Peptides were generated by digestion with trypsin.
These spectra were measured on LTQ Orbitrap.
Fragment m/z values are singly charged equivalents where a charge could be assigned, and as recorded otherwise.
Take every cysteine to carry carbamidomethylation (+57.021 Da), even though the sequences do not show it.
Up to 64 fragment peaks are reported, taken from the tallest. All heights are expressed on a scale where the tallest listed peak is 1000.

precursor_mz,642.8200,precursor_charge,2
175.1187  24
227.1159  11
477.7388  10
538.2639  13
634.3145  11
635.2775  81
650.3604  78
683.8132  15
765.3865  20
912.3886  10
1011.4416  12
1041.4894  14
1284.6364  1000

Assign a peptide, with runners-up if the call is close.
SRFEDGYGVVR
Reliability: almost certain

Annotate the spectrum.
y1+ 175.1187
b2-NH3+ 227.1159
b5+ 635.2775
y6+ 650.3604
y7+ 765.3865
b8+ 912.3886
b9+ 1011.4416
y9+ 1041.4894
precursor+ 1284.6364

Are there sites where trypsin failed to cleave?
1 altogether: after R2.

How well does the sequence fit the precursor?
The calculated m/z equals 642.8202; accordingly, the error equals -0.3 ppm.